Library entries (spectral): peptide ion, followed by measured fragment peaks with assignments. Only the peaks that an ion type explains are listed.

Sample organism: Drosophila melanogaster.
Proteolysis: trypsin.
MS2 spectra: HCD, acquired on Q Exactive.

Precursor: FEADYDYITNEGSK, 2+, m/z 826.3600
102.055 8 imm. E
120.081 100 imm. F
129.102 25 y1-H2O
130.087 5 y1-NH3
136.076 35 imm. Y
147.113 10 y1
187.145 5 internal-IT-CO
215.138 8 internal-IT
216.098 6 internal-TN
234.145 5 y2
249.123 62 a2
251.104 12 internal-DY-CO
277.118 44 b2
279.096 16 internal-DY
291.166 16 y3
345.141 4 internal-TNE
394.124 10 internal-DYD
402.200 5 y4-H2O
420.208 9 y4
442.162 5 internal-YDY
465.161 7 internal-ADYD
534.253 14 y5
635.302 24 y6
748.380 9 y7
911.440 6 y8
1026.477 6 y9
Chance of being right: 0.99

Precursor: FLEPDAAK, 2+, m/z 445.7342
120.081 100 imm. F
129.102 19 y1-H2O
130.086 12 y1-NH3
147.113 18 y1
159.076 5 internal-DA-CO
187.071 5 internal-DA
201.123 14 y2-NH3
213.087 11 internal-PD
218.149 10 y2
233.165 31 a2
261.158 5 b2
284.124 15 internal-PDA
289.187 13 y3
355.161 6 internal-PDAA
501.267 17 y5
612.293 7 y6-H2O
Chance of being right: 0.99